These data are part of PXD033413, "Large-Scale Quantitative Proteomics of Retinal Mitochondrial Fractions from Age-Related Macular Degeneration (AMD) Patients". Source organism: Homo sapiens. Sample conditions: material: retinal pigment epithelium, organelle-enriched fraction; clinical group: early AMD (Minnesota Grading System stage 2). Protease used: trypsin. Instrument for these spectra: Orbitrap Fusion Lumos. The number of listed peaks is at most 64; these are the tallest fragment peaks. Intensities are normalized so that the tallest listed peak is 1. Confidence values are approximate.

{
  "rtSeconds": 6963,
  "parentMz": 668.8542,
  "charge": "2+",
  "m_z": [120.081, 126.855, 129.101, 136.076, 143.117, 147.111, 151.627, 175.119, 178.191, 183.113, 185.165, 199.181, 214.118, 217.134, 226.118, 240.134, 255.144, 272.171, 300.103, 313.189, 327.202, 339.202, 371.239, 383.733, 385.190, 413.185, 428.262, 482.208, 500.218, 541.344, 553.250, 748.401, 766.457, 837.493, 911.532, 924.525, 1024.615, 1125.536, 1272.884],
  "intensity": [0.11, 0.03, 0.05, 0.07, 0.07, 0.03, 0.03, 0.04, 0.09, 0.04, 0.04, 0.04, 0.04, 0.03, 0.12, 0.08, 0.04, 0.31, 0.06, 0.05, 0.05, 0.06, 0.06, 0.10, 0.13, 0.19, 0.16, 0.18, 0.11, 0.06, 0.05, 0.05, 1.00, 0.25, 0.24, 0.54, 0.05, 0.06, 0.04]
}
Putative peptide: C[Pyro-carbamidomethyl]VGLSAPQLGVPR
Chance of being right: 0.70
Runners-up: nothing close
Measured neutral mass: 1335.694 Da
Explained peaks: 175.119: y1 | 272.171: y2 | 371.239: y3 | 428.262: y4 | 541.344: y5 | 766.457: y7 | 383.733: y7^2 | 837.493: y8 | 924.525: y9 | 300.103: b3 | 413.185: b4 | 500.218: b5 | 255.144: y2-NH3 | 482.208: b5-H2O | 553.250: b6-H2O | 385.190: a4 | 226.118: internal-PQ | 339.202: internal-PQL